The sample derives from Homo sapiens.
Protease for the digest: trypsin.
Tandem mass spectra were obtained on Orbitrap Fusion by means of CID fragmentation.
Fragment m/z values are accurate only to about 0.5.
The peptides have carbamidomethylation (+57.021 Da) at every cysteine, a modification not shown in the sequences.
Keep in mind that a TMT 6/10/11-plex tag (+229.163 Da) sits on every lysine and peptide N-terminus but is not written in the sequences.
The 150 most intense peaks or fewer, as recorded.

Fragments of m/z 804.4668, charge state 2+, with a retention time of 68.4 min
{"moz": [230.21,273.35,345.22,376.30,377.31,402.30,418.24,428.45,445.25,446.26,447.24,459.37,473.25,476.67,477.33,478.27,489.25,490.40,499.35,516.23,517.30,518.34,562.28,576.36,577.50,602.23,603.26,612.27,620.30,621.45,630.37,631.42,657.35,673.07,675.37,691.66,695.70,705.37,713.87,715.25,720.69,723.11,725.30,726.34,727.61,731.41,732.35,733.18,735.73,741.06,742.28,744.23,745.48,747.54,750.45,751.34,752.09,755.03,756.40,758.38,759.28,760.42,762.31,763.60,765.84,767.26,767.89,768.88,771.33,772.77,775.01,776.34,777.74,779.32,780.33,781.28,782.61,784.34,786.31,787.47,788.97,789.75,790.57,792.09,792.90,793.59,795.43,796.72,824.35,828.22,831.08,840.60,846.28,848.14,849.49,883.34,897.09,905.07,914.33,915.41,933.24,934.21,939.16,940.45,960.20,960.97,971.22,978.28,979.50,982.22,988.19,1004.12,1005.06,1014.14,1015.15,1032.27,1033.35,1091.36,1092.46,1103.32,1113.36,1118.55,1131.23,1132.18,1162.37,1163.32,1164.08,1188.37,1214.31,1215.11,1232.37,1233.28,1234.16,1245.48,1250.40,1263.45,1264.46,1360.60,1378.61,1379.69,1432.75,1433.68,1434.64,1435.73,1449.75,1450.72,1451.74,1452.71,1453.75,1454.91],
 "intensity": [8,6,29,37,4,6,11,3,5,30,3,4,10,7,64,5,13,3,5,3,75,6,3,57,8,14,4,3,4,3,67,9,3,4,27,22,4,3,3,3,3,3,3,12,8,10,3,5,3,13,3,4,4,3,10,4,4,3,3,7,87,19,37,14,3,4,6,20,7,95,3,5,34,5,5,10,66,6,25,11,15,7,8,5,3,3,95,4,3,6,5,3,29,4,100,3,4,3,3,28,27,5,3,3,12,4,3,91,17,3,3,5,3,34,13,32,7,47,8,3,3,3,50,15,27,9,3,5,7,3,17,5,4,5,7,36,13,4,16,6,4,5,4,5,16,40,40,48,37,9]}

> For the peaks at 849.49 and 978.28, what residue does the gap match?
Subtraction gives 128.79, which matches the residue mass of glutamate (E) (129.04).

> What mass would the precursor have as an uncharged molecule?
Computed: 1606.919 Da. Method: (m/z − 1.00728) × 2.

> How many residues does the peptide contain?
Number of residues: 11.

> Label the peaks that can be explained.
y6 (849.49), prec-H2O++ (795.43), y7 (978.28), b5 (759.28), b3 (517.30), b4 (630.37), y2 (477.33), y3 (576.36), y8 (1091.36), y1 (376.30), y5 (762.31), y10 (1263.45), b8 (1032.27), b2 (446.26), b6 (846.28), b1 (345.22), b7-H2O (915.41), y4 (675.37), y9 (1162.37), b7 (933.24), b5 iso1 (760.42), b10 (1232.37), a4 (602.23), a3 (489.25), y10 iso1 (1264.46), a2 (418.24), y9 iso1 (1163.32), b4 iso1 (631.42), y8 iso1 (1092.46), y3 iso1 (577.50), b8 iso1 (1033.35), b3 iso1 (518.34), y2 iso1 (478.27), b7 iso1 (934.21), b10 iso1 (1233.28), y1 iso1 (377.31), b2 iso1 (447.24), y4-H2O (657.35), b4-H2O (612.27)

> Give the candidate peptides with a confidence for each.
DTAIESSVVTK (very high, 99%)

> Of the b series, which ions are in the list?
b1, b2, b3, b4, b5, b6, b7, b8 and b10.